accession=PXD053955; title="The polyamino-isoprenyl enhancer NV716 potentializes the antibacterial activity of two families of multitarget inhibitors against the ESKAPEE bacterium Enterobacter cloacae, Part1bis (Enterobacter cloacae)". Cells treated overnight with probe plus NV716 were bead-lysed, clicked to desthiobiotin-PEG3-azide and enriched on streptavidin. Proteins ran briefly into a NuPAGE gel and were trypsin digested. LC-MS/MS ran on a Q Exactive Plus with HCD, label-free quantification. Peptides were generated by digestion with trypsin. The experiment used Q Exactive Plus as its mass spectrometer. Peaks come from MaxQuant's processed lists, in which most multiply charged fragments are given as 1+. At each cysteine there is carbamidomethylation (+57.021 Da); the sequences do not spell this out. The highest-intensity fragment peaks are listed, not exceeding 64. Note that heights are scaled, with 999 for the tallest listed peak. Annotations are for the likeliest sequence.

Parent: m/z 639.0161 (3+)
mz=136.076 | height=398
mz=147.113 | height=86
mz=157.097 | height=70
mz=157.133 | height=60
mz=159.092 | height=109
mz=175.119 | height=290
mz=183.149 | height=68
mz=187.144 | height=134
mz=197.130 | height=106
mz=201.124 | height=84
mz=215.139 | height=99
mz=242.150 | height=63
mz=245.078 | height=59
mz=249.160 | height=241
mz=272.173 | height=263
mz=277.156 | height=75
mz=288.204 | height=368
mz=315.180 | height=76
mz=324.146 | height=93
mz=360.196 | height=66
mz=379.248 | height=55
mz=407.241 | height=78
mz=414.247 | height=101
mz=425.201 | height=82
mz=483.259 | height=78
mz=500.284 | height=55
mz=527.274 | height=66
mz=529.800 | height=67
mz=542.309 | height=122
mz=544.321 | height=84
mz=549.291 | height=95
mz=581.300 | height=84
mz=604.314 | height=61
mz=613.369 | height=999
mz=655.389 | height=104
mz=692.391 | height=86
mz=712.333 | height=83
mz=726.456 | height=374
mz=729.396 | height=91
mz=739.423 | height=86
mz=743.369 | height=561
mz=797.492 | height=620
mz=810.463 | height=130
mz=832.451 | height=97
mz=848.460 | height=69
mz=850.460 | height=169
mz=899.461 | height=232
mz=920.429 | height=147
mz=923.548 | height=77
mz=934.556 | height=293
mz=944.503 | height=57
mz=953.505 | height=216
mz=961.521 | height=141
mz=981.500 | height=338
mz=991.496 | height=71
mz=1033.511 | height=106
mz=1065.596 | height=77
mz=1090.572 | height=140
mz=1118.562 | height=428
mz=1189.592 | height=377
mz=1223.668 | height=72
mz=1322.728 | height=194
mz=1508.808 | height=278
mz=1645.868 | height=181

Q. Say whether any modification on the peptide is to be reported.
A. The answer is no.

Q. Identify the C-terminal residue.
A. That is arginine (R).

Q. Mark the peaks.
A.
y1 +R	175.119
y2 +I	288.204
y5 +PVE	613.369
y6 +L	726.456
y7 +A	797.492
y8 +H	934.556
y9 +M	1065.596
y11 +SA	1223.668
y12 +V	1322.728
y13 +W	1508.808
y14 +H	1645.868
y14+++	549.291
b2 +GV	157.097
b4 +IH	407.241
b6 +WV	692.391
b8 +SA	850.460
b9 +M	981.500
b10 +H	1118.562
b11 +A	1189.592
b8-H2O	832.451
a4	379.248
a9	953.505
a10	1090.572
int PV	197.130
int HW	324.146
imm(W)	159.092

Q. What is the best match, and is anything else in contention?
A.
1) GVIHWVSAMHALPVEIR	0.99